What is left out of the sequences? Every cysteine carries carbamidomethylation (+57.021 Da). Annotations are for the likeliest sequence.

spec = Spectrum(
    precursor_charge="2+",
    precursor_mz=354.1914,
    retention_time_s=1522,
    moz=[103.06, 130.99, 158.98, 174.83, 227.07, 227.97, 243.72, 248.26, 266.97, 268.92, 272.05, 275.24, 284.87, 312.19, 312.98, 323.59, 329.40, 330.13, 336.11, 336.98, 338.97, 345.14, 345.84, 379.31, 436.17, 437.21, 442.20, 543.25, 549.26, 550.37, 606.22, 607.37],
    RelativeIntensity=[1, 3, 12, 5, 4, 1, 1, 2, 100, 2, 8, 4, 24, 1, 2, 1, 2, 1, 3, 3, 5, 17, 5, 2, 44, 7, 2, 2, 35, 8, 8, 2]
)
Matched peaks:
a2+: 130.99
b2+: 158.98
y2+: 248.26
b3+: 272.05
y5++: 275.24
parent-H2O++: 345.14
y4+: 436.17
y4+ 13C: 437.21
b6-H2O+: 543.25
y5+: 549.26
y5+ 13C: 550.37
Putative peptide: GTIMGTK (80%)

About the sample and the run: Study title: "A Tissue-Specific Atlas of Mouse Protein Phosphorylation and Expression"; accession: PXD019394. Sampled organism(s): Mus musculus. Tissue protein extracts separated by SDS-PAGE (65 µg), gel slices digested in-gel with trypsin; phosphopeptides enriched by SCX fractionation and IMAC; LC-MS/MS on LTQ-Velos-Orbitrap. Sample details: run type: fraction series; material: testis; extract: phosphopeptides, SCX-IMAC enrichment; fraction: 7. The peptides result from digestion with trypsin. Fragmentation by CID. Low-resolution MS/MS; allow 0.5 m/z on fragment masses.